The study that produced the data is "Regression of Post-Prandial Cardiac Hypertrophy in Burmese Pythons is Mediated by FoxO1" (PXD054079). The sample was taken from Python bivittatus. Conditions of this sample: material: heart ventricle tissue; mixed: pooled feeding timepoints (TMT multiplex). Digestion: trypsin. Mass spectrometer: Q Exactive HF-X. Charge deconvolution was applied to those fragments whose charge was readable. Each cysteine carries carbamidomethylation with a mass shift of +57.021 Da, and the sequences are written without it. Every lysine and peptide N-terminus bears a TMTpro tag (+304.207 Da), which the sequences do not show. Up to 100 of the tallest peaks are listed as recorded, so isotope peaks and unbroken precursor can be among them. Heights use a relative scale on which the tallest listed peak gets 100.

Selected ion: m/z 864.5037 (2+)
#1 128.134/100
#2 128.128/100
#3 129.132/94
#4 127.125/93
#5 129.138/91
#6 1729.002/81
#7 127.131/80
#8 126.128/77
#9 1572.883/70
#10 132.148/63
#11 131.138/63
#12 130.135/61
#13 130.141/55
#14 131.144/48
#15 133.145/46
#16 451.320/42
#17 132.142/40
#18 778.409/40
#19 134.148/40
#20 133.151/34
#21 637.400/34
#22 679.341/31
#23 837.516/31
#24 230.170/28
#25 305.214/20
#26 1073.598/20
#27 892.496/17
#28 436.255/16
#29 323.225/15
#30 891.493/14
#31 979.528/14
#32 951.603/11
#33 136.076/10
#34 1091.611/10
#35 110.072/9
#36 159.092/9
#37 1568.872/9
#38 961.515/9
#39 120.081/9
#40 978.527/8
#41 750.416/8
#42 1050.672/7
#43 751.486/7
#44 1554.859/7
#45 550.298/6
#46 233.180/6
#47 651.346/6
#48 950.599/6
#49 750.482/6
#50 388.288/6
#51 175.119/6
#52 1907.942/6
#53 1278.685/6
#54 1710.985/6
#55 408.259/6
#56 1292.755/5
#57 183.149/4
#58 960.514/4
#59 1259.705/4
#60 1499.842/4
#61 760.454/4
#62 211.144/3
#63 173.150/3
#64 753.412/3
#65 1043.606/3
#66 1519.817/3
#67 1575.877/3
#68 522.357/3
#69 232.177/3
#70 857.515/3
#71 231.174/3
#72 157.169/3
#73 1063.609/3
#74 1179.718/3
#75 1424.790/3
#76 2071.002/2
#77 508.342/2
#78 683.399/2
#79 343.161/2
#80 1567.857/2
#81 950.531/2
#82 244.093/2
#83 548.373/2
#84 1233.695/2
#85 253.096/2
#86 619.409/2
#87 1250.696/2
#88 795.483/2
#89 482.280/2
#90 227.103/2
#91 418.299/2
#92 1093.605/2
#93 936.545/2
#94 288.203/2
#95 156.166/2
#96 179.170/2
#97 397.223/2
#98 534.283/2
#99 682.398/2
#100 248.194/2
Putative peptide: MNEVISLWK
Estimated probability: 99%
Molecular formula: C67[13C]14H132N14[15N]4O20S
Precursor mass error: -0.5 ppm
Source protein: Spectrin alpha chain, non-erythrocytic 1 (SPTAN1, A0A9F2WB58)
Measured neutral mass: 1726.993 Da
Residues whose order the peaks leave open: none
Peak labels: tag reporter 126.128, tag reporter 127.125, tag reporter 127.131, tag reporter 128.128, tag reporter 128.134, tag reporter 129.132, tag reporter 129.138, tag reporter 130.135, tag reporter 130.141, tag reporter 131.138, tag reporter 131.144, tag reporter 132.142, tag reporter 132.148, tag reporter 133.145, tag reporter 133.151, tag reporter 134.148, imm W 159.092, tag ion 305.214, int NEV 343.161, a1 408.259, b1 436.255, y1 451.320, b2 550.298, y2 637.400, a3 651.346, b3 679.341, a4 750.416, y3 750.482, b4 778.409, y4 837.516, b5 891.493, a6 950.531, y5 950.599, b6-H2O 960.514, b6 978.527, a7 1063.609, b7-H2O 1073.598, b7 1091.611, y8 1292.755